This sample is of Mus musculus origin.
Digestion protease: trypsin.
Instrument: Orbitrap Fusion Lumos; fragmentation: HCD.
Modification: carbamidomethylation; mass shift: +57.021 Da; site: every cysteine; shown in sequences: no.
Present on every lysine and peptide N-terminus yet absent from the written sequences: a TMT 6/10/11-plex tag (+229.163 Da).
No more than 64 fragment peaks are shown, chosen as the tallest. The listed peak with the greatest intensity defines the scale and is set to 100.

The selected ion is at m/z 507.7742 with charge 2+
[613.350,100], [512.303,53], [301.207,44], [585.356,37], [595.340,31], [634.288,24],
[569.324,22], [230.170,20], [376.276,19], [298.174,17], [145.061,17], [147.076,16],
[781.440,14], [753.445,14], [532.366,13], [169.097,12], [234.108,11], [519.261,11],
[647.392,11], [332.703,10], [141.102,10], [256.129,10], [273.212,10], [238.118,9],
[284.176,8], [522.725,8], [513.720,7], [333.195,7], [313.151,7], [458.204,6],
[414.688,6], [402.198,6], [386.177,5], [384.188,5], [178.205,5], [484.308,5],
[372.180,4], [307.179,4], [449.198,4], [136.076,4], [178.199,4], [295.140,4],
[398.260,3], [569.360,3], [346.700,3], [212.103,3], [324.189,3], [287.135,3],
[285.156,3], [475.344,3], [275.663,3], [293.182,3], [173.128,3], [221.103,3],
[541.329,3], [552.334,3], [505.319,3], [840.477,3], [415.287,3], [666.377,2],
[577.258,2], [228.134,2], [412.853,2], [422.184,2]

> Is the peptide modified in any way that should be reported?
No, nothing to report.

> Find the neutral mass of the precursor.
1013.534 Da, i.e. (m/z − 1.00728) × 2.

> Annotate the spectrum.
mz,ion
147.076,y2 +GA
234.108,y3 +S
402.198,y5 +PA
301.207,b1 +A
398.260,b2 +P
512.303,b3 +N
613.350,b4 +T
781.440,b6 +PA
287.135,y4-H2O
384.188,y5-H2O
595.340,b4-H2O
273.212,a1
484.308,a3
585.356,a4
753.445,a6
141.102,int PA-CO
145.061,int SG
169.097,int PA
212.103,int PN
238.118,int PAS-H2O
256.129,int PAS
295.140,int PNT-H2O
313.151,int PNT
230.170,tag ion

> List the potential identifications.
APNTPASGA
Certainty: firm, 99%

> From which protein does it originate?
Protease 1 (P15636, Achromobacter lyticus), residues 287 to 295.

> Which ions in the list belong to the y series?
y2, y3 and y5.

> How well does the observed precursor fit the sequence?
Theory gives m/z 507.7745; the error is then -0.6 ppm.